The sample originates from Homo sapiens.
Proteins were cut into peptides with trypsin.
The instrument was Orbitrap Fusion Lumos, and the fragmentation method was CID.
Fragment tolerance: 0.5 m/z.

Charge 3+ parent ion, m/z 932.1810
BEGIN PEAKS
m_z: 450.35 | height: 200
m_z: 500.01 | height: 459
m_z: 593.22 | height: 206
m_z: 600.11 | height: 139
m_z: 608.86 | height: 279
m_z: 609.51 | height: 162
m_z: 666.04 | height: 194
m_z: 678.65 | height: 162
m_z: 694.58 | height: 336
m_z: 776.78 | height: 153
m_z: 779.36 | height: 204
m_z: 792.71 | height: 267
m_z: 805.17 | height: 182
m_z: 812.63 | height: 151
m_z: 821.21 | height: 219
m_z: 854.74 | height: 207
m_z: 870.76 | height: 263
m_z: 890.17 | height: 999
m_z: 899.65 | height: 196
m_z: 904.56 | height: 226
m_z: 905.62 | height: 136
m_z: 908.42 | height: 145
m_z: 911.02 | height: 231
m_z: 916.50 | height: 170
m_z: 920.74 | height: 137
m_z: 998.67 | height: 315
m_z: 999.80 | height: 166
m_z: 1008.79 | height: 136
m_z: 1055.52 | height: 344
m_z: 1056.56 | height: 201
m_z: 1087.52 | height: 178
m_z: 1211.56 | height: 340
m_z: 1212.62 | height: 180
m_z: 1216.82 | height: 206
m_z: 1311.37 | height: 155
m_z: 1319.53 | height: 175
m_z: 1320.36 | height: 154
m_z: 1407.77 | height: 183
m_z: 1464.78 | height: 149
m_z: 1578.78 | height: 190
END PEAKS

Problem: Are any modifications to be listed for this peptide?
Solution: Yes, namely a TMT 6/10/11-plex tag on the N-terminus, a TMT 6/10/11-plex tag on K2 and dioxidation on W6.

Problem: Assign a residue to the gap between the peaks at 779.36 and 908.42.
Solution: The gap is 129.06, which matches glutamate (E), residue mass 129.04.

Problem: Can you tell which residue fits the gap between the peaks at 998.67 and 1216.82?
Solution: A difference of 218.15 is observed; it matches tryptophan (W) with dioxidation, residue mass 218.07.

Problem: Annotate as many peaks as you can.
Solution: y5 = 593.22, y6 = 779.36, y7 = 908.42, y8 = 1055.52, y10 = 1211.56, y12 = 1407.77, y13 = 1464.78, y14 = 1578.78, b4 = 899.65, b4(2+) = 450.35, b5 = 998.67, b5(2+) = 500.01, b6 = 1216.82, b6(2+) = 608.86, b7(2+) = 666.04, b8(2+) = 694.58, b10(2+) = 792.71, b11(2+) = 821.21, b12(2+) = 870.76, b14(2+) = 1008.79, y15-18(2+) = 890.17, b5 M+1 = 999.80, y8 M+1 = 1056.56, y10 M+1 = 1212.62

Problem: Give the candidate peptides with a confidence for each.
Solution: (+229.16)-AK(+229.16)QIVW(+31.99)NGPVGVFEWEAFAR (0.90)

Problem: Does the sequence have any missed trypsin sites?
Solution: Cleavage was missed after K2, for a total of 1.

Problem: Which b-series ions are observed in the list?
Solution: b4, b5, b6, b7, b8, b10, b11, b12 and b14.

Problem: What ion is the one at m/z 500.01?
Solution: m/z 500.01 = b5(2+); the first 5 residues (AKQIV), charge 2+.